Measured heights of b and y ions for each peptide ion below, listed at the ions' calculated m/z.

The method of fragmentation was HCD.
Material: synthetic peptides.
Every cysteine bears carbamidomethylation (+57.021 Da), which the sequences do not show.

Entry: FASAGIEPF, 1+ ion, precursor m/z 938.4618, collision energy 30
166.09 39 y1
219.11 9 b2
263.14 100 y2
306.14 15 b3
377.18 7 b4
392.18 12 y3
434.20 28 b5
547.29 13 b6
676.33 16 b7

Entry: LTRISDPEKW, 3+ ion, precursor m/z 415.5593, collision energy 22
205.10 6 y1
215.14 4 b2
242.67 2 b4^2
280.15 53 y4^2
286.18 3 b5^2
333.19 10 y2
337.66 4 y5^2
343.70 39 b6^2
371.24 3 b3
462.23 5 y3
484.32 4 b4
515.77 20 y8^2
559.29 63 y4
566.29 100 y9^2
571.36 3 b5
674.31 5 y5
686.38 33 b6
761.35 3 y6
912.48 3 b8

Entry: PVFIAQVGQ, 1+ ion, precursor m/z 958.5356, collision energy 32
147.08 4 y1
197.13 39 b2
204.10 7 y2
303.17 9 y3
344.20 100 b3
457.28 37 b4
502.26 3 y5
528.32 40 b5
615.35 1 y6
656.38 40 b6
755.45 14 b7
812.47 2 b8

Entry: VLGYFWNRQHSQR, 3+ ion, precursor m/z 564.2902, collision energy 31
175.12 2 y1
213.16 7 b2
270.18 2 b3
556.28 5 y8^2
629.81 11 y9^2
711.34 6 y10^2
739.86 100 y11^2
796.40 27 y12^2

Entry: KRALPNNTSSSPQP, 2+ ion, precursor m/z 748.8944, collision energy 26
116.07 7 y1
341.18 20 y3
428.21 3 y4
469.32 11 b4
578.81 10 b11^2
627.33 5 b12^2
691.36 100 b13^2
895.51 5 b8
982.54 3 b9
1028.46 5 y10
1069.57 3 b10
1156.61 20 b11
1381.72 3 b13

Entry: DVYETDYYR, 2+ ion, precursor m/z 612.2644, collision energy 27
175.12 5 y1
215.10 34 b2
338.18 6 y2
378.17 10 b3
501.25 20 y3
505.22 12 y7^2
507.21 3 b4
616.27 21 y4
717.32 87 y5
846.36 64 y6
1009.43 100 y7

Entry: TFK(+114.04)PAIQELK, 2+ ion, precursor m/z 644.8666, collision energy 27
147.11 2 y1
249.12 5 b2
260.20 3 y2
389.24 1 y3
491.26 56 b3
517.30 4 y4
520.81 40 y8^2
594.34 5 y9^2
630.38 3 y5
701.42 3 y6
772.44 2 b6
798.47 100 y7
1029.54 1 b8
1040.61 14 y8
1142.62 1 b9

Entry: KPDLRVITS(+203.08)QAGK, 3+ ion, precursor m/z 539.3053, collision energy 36
147.11 39 y1
204.13 100 y2
226.15 17 b2
275.17 78 y3
341.18 33 b3
403.23 10 y4
454.27 3 b4
462.29 4 b8^2
503.77 3 y8^2
610.37 3 b5
638.37 9 y10^2
744.41 10 y12^2
822.52 12 b7
923.57 4 b8

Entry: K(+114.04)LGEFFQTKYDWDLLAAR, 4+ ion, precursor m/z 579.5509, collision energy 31
175.12 15 y1
215.64 8 y4^2
246.16 15 y2
272.18 5 y5^2
317.19 100 y3
356.23 11 b2
413.25 6 b3
418.72 2 b6^2
430.28 96 y4
482.75 1 b7^2
542.29 10 b4
543.36 28 y5
625.83 1 y10^2
658.39 15 y6
676.35 6 y11^2
678.85 3 b10^2
689.36 30 b5
736.36 18 b11^2
740.38 3 y12^2
829.40 5 b12^2
836.43 11 b6
844.47 1 y7
886.92 52 b13^2
943.46 12 b14^2
959.49 2 y8
964.49 5 b7
1065.54 4 b8
1122.56 3 y9
1193.63 2 b9

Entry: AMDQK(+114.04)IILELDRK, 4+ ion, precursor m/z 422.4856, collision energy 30
147.11 9 y1
152.11 8 y2^2
203.08 16 b2
266.17 9 y4^2
303.21 21 y2
318.11 9 b3
330.69 5 y5^2
387.23 33 y6^2
418.24 21 y3
443.77 24 y7^2
446.17 4 b4
495.62 4 y11^3
500.31 17 y8^2
514.28 3 b8^2
531.32 59 y4
539.30 2 y12^3
621.38 6 y9^2
660.37 100 y5
685.41 3 y10^2
688.31 10 b5
742.93 4 y11^2
773.45 81 y6
801.39 5 b6
886.54 24 y7
999.62 5 y8

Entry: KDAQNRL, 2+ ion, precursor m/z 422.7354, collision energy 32
132.10 1 y1
244.13 4 b2
288.20 3 y2
402.25 7 y3
530.30 8 y4
601.34 55 y5
716.37 100 y6

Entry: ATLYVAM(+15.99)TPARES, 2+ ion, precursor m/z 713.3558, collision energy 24
173.09 6 b2
286.18 17 b3
391.19 8 y3
449.24 32 b4
489.24 7 y9^2
548.31 17 b5
559.28 42 y5
570.77 13 y10^2
619.34 8 b6
627.31 20 y11^2
660.33 32 y6
660.83 9 b12^2
766.38 6 b7
807.37 34 y7
867.43 4 b8
878.40 100 y8
977.47 52 y9
1140.54 34 y10
1253.62 7 y11

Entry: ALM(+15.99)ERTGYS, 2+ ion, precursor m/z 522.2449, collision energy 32
106.05 18 y1
185.13 26 b2
269.11 9 y2
332.16 3 b3
430.18 3 y7^2
486.73 4 y8^2
583.28 13 y5
617.31 4 b5
712.33 53 y6
718.36 5 b6
775.38 27 b7
859.36 100 y7
938.44 8 b8